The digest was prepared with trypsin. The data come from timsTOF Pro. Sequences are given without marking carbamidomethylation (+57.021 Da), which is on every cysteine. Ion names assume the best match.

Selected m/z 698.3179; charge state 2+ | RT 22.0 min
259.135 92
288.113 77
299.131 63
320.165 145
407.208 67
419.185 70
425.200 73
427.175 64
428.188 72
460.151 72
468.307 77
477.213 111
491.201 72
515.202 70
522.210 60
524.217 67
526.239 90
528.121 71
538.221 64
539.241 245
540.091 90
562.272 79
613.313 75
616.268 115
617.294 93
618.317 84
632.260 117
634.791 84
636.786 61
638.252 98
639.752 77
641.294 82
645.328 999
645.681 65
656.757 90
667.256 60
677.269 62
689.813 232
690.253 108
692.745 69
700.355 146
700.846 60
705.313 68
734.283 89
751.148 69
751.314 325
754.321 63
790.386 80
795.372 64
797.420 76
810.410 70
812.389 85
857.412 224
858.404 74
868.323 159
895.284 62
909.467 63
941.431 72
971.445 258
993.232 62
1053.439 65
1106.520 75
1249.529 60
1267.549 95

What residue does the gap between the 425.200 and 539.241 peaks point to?
The gap is 114.041, which matches asparagine (N), residue mass 114.043.

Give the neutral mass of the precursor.
First m/z − 1.00728, then × 2: 1394.621 Da.

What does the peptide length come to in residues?
It contains 11 residues.

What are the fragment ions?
[(645.328, "b5"), (751.314, "y6"), (971.445, "b8"), (539.241, "y4"), (689.813, "prec-NH3++"), (857.412, "b7"), (320.165, "b2"), (616.268, "b10-H2O++"), (477.213, "b8-H2O++"), (734.283, "y6-NH3"), (425.200, "y3"), (522.210, "y4-NH3"), (1249.529, "b10")]

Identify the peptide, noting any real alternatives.
  YRPLDPDNYDK 0.90

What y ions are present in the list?
y3, y4 and y6.

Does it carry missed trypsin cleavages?
No.